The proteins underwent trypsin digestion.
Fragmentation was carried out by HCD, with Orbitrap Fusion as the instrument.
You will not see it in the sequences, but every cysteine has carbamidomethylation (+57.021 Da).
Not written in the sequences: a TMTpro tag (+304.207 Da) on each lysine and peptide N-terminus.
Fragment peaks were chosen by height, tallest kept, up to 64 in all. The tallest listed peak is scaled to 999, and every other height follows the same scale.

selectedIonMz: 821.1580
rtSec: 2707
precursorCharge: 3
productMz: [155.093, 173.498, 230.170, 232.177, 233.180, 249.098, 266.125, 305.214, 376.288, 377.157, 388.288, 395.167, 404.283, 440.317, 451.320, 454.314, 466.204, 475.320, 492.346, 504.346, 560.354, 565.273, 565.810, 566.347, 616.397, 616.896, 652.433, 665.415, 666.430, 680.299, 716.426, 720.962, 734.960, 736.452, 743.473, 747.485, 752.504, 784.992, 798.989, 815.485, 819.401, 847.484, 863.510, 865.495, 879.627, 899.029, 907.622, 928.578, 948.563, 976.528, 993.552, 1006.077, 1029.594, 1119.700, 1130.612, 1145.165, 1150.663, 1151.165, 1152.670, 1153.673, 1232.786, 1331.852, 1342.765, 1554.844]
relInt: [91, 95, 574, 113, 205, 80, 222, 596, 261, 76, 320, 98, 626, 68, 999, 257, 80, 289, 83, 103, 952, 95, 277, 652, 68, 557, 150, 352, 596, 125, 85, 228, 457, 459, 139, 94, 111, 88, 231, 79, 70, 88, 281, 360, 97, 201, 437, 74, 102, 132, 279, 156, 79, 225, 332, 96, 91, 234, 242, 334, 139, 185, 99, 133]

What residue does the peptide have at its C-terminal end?
K, that is, lysine.

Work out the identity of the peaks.
266.125 internal-HQ, 305.214 tag ion, 376.288 a1, 377.157 internal-HQE-H2O, 395.167 internal-HQE, 404.283 b1, 451.320 y1, 454.314 b3(2+), 466.204 internal-HQEA, 475.320 b2, 504.346 internal-AK, 560.354 b5(2+), 565.810 y7(2+), 566.347 y2, 616.896 b6(2+), 665.415 y3, 666.430 b7(2+), 716.426 internal-AKPD, 734.960 b8(2+), 736.452 y4, 798.989 b9(2+), 815.485 prec-NH3(3+), 847.484 y5-H2O, 863.510 b10(2+), 865.495 y5, 879.627 a3, 899.029 b11(2+), 907.622 b3, 948.563 b12(2+), 976.528 y6-NH3, 993.552 y6, 1006.077 b13(2+), 1029.594 y13(2+), 1119.700 b5, 1130.612 y7, 1232.786 b6, 1331.852 b7, 1342.765 y9, 1554.844 y11

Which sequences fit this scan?
1) VAKPDLVHQEAVDK (prob. 99%)